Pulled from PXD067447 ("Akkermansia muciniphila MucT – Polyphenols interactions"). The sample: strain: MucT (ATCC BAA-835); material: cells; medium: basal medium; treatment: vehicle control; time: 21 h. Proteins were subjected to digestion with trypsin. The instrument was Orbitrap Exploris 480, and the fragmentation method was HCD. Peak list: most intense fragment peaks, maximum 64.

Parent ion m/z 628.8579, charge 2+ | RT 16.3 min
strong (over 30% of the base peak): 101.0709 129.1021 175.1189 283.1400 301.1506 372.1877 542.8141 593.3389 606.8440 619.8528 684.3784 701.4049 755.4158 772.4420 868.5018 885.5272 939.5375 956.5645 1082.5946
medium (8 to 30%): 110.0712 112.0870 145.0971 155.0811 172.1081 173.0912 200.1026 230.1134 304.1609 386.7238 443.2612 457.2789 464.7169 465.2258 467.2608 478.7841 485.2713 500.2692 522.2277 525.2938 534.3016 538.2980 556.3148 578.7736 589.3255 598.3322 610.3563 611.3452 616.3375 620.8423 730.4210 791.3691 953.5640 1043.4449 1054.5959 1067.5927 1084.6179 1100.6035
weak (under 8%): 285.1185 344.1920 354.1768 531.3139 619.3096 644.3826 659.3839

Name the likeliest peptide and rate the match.
ATQALAGALRER
Match probability: 99%

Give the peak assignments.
[(101.0709, "immonium Q"), (112.0870, "immonium R-NH3"), (145.0971, "a2"), (155.0811, "b2-H2O"), (172.1081, "internal QA-CO"), (173.0912, "b2"), (175.1189, "y1"), (200.1026, "internal QA"), (230.1134, "internal TQ"), (283.1400, "b3-H2O"), (301.1506, "b3"), (304.1609, "y2"), (344.1920, "a4"), (354.1768, "b4-H2O"), (372.1877, "b4"), (386.7238, "y7^2"), (457.2789, "a5"), (467.2608, "b5-H2O"), (478.7841, "y9^2"), (485.2713, "b5"), (534.3016, "y10-NH3^2"), (538.2980, "b6-H2O"), (542.8141, "y10^2"), (556.3148, "b6"), (593.3389, "y11^2"), (619.8528, "parent-H2O^2"), (644.3826, "y5"), (701.4049, "y6"), (755.4158, "y7-NH3"), (772.4420, "y7"), (868.5018, "y8-NH3"), (885.5272, "y8"), (939.5375, "y9-NH3"), (956.5645, "y9"), (1054.5959, "a11"), (1067.5927, "y10-NH3"), (1082.5946, "b11"), (1084.6179, "y10")]

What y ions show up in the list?
y1, y2, y5, y6, y7, y8, y9, y10 and y11.

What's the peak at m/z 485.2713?
m/z 485.2713 corresponds to b5, i.e. the first 5 residues (ATQAL), charge 1+.